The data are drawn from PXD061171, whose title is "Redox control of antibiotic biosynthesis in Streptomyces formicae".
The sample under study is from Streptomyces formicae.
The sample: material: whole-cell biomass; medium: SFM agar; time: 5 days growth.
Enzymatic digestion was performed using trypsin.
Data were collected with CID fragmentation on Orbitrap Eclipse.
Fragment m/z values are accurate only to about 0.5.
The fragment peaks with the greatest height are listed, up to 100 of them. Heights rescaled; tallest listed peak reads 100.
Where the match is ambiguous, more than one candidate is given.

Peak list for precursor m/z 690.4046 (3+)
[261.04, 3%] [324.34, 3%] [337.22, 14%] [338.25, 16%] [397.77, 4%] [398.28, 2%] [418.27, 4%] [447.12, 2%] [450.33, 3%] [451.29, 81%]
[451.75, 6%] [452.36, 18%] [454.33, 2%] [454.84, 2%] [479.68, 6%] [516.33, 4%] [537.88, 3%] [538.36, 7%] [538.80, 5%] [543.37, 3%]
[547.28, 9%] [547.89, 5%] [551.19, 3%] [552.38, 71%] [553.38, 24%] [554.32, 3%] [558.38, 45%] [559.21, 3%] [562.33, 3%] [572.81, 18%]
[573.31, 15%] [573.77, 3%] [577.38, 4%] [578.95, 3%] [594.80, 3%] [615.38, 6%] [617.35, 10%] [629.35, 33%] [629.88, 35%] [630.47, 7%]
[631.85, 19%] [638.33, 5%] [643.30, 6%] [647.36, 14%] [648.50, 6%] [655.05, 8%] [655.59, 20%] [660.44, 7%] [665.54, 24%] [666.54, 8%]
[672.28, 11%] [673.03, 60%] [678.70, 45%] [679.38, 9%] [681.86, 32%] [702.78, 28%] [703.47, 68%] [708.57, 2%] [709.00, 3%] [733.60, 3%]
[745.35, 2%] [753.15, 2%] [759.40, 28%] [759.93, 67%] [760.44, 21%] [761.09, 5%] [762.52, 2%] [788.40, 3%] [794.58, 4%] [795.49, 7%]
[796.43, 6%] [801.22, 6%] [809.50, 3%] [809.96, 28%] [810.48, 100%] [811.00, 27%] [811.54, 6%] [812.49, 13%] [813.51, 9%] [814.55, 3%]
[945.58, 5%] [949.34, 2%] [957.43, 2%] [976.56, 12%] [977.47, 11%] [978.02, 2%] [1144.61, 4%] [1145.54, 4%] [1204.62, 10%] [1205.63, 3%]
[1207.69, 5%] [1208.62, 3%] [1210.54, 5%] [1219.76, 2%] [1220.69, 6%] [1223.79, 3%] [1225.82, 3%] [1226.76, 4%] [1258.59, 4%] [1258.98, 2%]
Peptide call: (tmtpro)-YFPTYPALFLTK(tmtpro)
Conf.: very high
Theoretical neutral mass: 2068.1894 Da
Precursor error: +1.2 ppm
Matched intensity: 32%
Protein: Putative secreted protein (KY5_5532, A0A291QFH1)
Location: 339-350
Organism: Streptomyces formicae
Observed mass: 2068.192 Da
Order taken from the database: Y1-F2, T4-Y5, P6-A7
Peak labels: 451.29 y1, 552.38 y2, 665.54 y3, 812.49 y4, 547.28 y7^2, 679.38 y9^2, 615.38 b2, 976.56 b5, 1144.61 b7, 572.81 b7^2, 702.78 b9^2, 759.40 b10^2, 809.96 b11^2, 647.36 y3-H2O, 629.35 b8^2 or y8^2, 553.38 y2 iso1, 666.54 y3 iso1, 1145.54 b7 iso1